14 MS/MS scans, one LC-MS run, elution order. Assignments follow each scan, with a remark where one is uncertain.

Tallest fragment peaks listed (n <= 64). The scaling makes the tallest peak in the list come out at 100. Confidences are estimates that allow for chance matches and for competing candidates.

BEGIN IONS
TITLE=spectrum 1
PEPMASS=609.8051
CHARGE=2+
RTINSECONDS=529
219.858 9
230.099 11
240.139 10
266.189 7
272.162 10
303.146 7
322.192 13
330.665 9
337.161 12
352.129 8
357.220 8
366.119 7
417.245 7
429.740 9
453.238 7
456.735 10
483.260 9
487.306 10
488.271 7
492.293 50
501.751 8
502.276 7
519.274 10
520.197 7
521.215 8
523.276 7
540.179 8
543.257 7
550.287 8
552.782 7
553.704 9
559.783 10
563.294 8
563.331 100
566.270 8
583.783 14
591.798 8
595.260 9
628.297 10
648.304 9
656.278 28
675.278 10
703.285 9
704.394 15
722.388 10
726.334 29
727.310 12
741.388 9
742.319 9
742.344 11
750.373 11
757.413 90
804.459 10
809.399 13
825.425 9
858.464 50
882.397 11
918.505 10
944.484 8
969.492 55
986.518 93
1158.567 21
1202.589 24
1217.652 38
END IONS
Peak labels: y5 at 563.33, y8 at 986.52, y6 at 757.41, y8-NH3 at 969.49, y4 at 492.29, y7 at 858.46, b5 at 656.28, y2 at 322.19, b6 at 727.31, int(H[+57.0215]AA) at 337.16, y7^2+ at 429.74, y9-H2O^2+ at 550.29
Likeliest peptide: TMQTH[+57.0215]AAVFR, highly likely, 90%
Calculated mass: 1217.5975 Da
Cleavages seen: 6 of 9
Measured neutral mass: 1217.596 Da
Order not fixed by the main ion series: T1-M2, A7-V8, F9-R10

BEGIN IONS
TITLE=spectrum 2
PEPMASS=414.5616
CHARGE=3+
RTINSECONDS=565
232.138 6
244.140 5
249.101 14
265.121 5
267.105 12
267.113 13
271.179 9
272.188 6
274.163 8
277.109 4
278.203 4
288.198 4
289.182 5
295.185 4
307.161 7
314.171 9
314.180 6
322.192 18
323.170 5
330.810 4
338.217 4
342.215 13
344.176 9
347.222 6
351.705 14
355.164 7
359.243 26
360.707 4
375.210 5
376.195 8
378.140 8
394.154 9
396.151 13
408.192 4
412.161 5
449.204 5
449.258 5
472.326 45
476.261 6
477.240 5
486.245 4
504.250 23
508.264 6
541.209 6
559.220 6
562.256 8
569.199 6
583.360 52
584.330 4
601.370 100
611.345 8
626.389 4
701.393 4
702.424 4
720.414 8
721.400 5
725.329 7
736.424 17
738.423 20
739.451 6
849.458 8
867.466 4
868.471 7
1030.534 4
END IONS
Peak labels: no assignments
Likeliest peptide: unknown
Measured neutral mass: 1240.663 Da

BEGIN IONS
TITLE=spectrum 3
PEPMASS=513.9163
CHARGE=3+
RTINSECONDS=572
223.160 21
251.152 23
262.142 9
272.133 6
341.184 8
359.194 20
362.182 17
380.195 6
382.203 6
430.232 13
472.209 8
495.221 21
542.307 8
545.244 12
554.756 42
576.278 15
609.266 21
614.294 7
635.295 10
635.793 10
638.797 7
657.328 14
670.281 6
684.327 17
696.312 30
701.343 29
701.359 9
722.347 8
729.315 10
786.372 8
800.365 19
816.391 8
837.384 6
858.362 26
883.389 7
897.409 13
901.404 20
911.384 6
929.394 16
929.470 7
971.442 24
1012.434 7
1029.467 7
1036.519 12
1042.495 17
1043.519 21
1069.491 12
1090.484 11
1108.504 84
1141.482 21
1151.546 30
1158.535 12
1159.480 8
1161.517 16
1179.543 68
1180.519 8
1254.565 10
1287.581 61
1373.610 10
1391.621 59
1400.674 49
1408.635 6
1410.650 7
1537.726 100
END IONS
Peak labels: b2 at 251.15, b4 at 495.22, y3 at 359.19, y6-NH3 at 684.33, b3-H2O at 362.18, y4 at 430.23, y11-H2O^2+ at 635.79, y6 at 701.36, y2 at 262.14, b10 at 1180.52, y7 at 816.39, y3-H2O at 341.18, y8 at 929.47, b3 at 380.20
Likeliest peptide: HLEDDLDRDAPDK picked at isotope +1, highly likely, 90%
Calculated mass: 1537.7009 Da
Cleavages seen: 9 of 12
Measured neutral mass: 1538.727 Da (M+1 peak)
Order not fixed by the main ion series: H1-L2, R8-D9, D12-K13

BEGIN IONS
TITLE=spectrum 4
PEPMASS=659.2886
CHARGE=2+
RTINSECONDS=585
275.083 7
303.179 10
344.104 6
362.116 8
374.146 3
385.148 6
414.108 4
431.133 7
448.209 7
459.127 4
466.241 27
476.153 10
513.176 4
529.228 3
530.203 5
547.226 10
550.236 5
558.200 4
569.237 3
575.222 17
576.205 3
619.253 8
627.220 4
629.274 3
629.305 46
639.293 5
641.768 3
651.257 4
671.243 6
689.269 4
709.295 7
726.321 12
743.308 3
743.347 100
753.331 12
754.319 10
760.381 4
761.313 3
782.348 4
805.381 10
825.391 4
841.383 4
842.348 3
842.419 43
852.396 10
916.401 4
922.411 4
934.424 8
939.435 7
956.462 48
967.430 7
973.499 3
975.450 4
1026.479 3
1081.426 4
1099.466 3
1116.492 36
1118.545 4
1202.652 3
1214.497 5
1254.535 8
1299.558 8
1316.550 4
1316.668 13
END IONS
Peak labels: y5 at 743.35, y7 at 956.46, y4 at 629.31, y6 at 842.42, y8 at 1116.49, y3 at 466.24, b5 at 575.22, y5-NH3 at 726.32, b4 at 476.15, y2 at 303.18, b3 at 362.12, y7-NH3 at 939.44, int(C[+57.0215]N) at 275.08, b3-H2O at 344.10, y8-NH3^2+ at 550.24, b4-NH3 at 459.13, y6-NH3 at 825.39, b6 at 689.27, b5-NH3 at 558.20, int(NYYQ) at 569.24, y8-NH3 at 1099.47
Likeliest peptide: [+57.0215]-GSC[+57.0215]NVNYYQR, more likely than not, 65%
Measured neutral mass: 1316.563 Da

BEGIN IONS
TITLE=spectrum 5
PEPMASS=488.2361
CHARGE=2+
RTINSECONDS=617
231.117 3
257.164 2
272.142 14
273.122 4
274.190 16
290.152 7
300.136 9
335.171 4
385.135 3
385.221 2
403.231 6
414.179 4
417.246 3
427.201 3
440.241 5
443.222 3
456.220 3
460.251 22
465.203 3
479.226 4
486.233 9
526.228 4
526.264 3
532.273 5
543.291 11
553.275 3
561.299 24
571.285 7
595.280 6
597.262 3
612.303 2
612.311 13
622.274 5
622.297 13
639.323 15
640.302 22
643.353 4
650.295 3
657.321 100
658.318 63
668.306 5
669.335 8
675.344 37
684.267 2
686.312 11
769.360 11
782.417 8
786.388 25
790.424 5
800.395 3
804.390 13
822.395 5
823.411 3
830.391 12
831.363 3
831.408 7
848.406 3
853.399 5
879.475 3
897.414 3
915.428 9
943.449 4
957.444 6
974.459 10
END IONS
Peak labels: no assignments
Likeliest peptide: no reliable match
Measured neutral mass: 974.458 Da

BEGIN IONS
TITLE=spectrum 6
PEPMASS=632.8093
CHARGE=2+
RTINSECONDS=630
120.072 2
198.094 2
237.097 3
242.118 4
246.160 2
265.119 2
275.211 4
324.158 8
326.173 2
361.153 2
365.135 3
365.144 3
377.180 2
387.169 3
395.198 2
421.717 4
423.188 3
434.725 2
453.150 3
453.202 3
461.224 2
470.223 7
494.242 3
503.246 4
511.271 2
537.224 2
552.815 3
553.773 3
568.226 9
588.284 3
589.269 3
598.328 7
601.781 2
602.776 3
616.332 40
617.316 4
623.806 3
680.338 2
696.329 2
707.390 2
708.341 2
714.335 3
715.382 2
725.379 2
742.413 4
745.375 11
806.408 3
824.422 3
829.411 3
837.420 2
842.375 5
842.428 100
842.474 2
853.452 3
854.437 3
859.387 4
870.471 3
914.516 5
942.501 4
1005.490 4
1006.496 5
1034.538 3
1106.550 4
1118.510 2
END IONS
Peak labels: y7 at 842.43, y5 at 616.33, y6 at 745.38, int(PEPED) at 568.23, int(PEP) at 324.16, int(PEDK) at 470.22, y5-H2O at 598.33, y8 isotope at 1006.50, y8^2+ at 503.25, y8 at 1005.49, b3-H2O at 242.12, y7^2+ at 421.72, y2 at 275.21, y9 at 1106.55, b4 at 423.19, y9^2+ at 553.77, prec-H2O^2+ at 623.81, y7-H2O at 824.42, y10-H2O^2+ at 588.28, y8-H2O^2+ at 494.24, int(PEPE) at 453.20, int(TY) at 265.12, b10 at 1118.51
Likeliest peptide: ASTYPEPEDKK, almost certain, 99%
Calculated mass: 1263.5983 Da
Cleavages seen: 7 of 10
Measured neutral mass: 1263.604 Da
Peptide ends: one end was not made by the enzyme
Order not fixed by the main ion series: A1-S2, P7-D9

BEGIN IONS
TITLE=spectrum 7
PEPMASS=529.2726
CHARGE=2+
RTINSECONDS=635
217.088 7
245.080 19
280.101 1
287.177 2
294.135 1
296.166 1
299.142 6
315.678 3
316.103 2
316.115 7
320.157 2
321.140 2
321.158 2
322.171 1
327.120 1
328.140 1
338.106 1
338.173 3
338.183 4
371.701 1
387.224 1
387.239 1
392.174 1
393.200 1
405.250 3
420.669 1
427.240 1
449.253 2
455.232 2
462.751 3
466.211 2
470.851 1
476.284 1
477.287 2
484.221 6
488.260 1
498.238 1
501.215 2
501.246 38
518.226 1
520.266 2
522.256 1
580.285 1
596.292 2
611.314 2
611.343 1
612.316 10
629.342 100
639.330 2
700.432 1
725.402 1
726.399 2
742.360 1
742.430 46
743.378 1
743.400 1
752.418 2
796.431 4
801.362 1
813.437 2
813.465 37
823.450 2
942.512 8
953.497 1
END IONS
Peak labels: no assignments
Likeliest peptide: no confident match
Measured neutral mass: 1056.531 Da

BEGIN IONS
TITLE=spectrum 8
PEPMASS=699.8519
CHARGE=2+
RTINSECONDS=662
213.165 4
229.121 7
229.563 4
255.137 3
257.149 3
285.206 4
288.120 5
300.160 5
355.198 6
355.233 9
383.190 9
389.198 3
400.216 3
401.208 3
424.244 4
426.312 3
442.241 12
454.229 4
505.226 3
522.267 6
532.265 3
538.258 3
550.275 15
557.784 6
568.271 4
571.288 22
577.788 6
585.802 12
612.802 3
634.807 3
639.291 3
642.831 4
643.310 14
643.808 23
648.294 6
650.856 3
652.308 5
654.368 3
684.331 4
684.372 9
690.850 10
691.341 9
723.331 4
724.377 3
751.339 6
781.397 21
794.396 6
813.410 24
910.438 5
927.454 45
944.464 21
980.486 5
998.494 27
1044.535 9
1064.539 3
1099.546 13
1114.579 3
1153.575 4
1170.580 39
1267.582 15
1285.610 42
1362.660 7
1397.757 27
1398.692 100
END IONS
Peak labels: prec at 1398.69, y7 at 927.45, y11 at 1285.61, y10 at 1170.58, y8 at 998.49, y6 at 813.41, y4 at 571.29, y11-H2O at 1267.58, y9^2+ at 550.28, y11^2+ at 643.31, y9 at 1099.55, y10^2+ at 585.80, y3 at 442.24, prec-H2O^2+ at 690.85, y5 at 684.37, b4-H2O at 383.19, prec-NH3^2+ at 691.34, b2 at 229.12, b3 at 300.16, y8-H2O at 980.49, y7-NH3 at 910.44, int(DAT) at 288.12, b5-H2O at 454.23, y10-NH3 at 1153.58, b6-H2O at 568.27, b4 at 401.21, y11-NH3^2+ at 634.81
Likeliest peptide: IDATANELEH[+57.0215]TK, more likely than not, 70%
Measured neutral mass: 1397.689 Da

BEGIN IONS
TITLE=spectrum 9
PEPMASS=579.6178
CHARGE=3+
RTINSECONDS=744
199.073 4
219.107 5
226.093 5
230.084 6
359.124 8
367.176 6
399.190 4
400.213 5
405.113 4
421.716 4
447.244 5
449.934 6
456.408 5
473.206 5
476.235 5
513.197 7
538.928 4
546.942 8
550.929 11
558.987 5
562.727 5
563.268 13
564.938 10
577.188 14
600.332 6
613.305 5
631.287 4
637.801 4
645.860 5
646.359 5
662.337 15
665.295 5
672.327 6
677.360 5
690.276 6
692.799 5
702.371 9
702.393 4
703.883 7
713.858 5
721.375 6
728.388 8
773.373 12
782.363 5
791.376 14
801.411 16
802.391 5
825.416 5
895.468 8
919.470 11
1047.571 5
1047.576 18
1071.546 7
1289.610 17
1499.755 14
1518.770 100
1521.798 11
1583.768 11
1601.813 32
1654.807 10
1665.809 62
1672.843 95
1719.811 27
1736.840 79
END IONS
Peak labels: y13 at 1518.77, prec at 1736.84, y14 at 1665.81, y14-CH4SO at 1601.81, b11 at 1289.61, y6 at 662.34, y7 at 791.38, b5 at 577.19, y5 at 563.27, y7-H2O at 773.37, y8 at 919.47, y12^2+ at 702.37, b5-CH4SO at 513.20, b6 at 690.28, y9 at 1047.57
Likeliest peptide: AM[+15.9949]DN[+0.9840]QIKKEVDEATK, more likely than not, 75%; or AM[+15.9949]DNQ[+0.9840]IKKEVDEATK, less likely, 25%
Measured neutral mass: 1735.832 Da

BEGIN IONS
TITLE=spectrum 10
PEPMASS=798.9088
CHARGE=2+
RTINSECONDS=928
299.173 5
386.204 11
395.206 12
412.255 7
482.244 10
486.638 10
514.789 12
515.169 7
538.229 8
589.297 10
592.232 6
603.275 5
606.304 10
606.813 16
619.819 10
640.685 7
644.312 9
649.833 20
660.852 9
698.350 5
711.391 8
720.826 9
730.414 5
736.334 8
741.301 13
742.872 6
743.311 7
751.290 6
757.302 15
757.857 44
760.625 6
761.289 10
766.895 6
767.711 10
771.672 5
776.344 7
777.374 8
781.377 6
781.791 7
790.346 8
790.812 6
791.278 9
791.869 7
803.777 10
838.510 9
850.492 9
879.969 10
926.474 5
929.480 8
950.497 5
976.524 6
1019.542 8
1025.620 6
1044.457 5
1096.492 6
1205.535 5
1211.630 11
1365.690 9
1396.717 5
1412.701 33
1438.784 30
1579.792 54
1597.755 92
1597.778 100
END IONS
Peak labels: no assignments
Likeliest peptide: unidentified
Measured neutral mass: 1595.803 Da

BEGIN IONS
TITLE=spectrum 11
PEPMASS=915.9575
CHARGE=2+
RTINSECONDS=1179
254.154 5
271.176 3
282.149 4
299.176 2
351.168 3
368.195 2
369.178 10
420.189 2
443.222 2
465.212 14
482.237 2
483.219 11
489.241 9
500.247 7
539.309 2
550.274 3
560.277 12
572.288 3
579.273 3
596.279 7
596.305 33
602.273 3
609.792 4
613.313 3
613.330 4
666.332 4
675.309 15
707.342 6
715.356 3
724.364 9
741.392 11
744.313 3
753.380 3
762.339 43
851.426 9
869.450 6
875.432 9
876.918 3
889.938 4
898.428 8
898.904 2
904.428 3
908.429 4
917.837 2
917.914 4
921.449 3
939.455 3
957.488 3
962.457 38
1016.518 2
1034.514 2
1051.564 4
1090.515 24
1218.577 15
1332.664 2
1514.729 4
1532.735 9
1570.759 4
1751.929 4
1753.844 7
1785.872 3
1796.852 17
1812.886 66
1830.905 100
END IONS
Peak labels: prec at 1830.91, b5-NH3 at 596.31, y10 at 1090.52, y11 at 1218.58, b6 at 741.39, b4-NH3 at 483.22, y14 at 1532.74, b6-NH3 at 724.36, b4 at 500.25, b5 at 613.33, y14-H2O at 1514.73, y11^2+ at 609.79, y12^2+ at 666.33, b2-NH3 at 282.15, a2 at 271.18, y8 at 904.43, b4-H2O at 482.24, b2 at 299.18
Likeliest peptide: [+57.0215]-IQNSIQGESNENAEIK, less likely, 35%
Measured neutral mass: 1829.900 Da

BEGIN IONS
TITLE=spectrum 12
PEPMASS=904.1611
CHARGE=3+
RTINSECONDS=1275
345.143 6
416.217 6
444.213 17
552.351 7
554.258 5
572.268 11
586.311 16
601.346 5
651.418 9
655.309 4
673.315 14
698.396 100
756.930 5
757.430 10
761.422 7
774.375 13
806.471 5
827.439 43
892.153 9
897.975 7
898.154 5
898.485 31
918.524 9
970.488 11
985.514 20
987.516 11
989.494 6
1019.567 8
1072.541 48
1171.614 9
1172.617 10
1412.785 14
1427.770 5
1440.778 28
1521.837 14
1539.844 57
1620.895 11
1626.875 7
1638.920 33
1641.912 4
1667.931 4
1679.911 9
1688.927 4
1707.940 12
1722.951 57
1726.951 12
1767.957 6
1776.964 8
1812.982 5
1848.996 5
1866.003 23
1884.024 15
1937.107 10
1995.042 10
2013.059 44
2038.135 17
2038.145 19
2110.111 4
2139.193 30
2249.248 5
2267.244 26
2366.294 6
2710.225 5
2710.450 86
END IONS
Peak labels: no assignments
Likeliest peptide: unassigned
Measured neutral mass: 2709.461 Da

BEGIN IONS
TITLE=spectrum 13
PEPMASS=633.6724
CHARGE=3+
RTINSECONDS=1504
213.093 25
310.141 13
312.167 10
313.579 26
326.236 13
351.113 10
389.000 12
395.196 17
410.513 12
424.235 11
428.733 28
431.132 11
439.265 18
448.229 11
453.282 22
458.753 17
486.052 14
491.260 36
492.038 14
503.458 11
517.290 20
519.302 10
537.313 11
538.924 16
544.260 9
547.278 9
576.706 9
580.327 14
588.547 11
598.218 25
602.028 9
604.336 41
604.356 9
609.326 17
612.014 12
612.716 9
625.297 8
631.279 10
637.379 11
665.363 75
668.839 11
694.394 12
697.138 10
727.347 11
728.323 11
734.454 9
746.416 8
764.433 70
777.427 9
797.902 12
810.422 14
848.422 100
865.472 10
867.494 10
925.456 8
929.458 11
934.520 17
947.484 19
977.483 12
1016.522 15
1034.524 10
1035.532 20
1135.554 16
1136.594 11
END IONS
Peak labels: no assignments
Likeliest peptide: no confident match
Measured neutral mass: 1897.995 Da

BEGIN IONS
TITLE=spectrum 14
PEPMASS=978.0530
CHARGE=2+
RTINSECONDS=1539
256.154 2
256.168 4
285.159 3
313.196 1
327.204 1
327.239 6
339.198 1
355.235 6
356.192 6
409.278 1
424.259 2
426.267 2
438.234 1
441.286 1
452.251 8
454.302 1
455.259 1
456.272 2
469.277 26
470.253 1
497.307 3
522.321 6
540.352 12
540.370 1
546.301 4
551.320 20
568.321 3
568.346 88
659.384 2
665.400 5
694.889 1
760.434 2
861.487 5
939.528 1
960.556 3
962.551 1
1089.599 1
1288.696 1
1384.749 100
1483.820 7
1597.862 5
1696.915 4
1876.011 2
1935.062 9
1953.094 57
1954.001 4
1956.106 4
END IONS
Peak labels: b6 at 568.35, b5 at 469.28, b6-NH3 at 551.32, a6 at 540.35, b5-NH3 at 452.25, a4 at 327.24, b4 at 355.24, b7 at 665.40, b3 at 256.17, int(LVN) at 327.20, y12 at 1288.70, a5 at 441.29
Likeliest peptide: AALVNVPPTEVTTLDSGLR picked at isotope +2, about even, 45%
Measured neutral mass: 1954.091 Da (M+2 peak)

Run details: The protease here was trypsin. Run on timsTOF Pro.